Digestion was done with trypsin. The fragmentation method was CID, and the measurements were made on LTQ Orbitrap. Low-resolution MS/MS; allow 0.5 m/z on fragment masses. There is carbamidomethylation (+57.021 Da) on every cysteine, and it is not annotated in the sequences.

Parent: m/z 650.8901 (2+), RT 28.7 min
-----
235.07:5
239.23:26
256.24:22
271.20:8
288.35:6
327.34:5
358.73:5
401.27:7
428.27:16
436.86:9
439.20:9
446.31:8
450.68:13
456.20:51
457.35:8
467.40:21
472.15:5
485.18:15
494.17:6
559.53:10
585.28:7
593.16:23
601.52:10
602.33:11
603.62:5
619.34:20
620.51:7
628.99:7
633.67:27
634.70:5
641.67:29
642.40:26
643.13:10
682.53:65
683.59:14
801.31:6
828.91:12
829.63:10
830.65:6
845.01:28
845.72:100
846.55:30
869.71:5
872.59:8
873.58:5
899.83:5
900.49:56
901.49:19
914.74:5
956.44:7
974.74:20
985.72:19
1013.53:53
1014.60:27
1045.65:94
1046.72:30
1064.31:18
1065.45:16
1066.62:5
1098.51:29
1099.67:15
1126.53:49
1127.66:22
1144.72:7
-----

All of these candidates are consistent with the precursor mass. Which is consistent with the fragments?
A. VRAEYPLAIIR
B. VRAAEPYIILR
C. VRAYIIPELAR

A, which is VRAEYPLAIIR. How many b and y ions does each candidate match? 19 for A, 11 for B and 10 for C.

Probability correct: 0.99
What each peak is: 239.23 b2-NH3; 256.24 b2; 271.20 y2-NH3; 288.35 y2; 327.34 b3; 401.27 y3; 428.27 a4; 439.20 b4-NH3; 456.20 b4; 457.35 b4 iso1; 585.28 y5; 601.52 y10++ or b5-H2O; 602.33 b5-NH3; 619.34 b5; 620.51 b5 iso1; 682.53 y6; 683.59 y6 iso1; 829.63 b7; 830.65 b7 iso1; 845.72 y7; 846.55 y7 iso1; 872.59 a8; 900.49 b8; 901.49 b8 iso1; 974.74 y8; 1013.53 b9; 1014.60 b9 iso1; 1045.65 y9; 1046.72 y9 iso1; 1126.53 b10; 1127.66 b10 iso1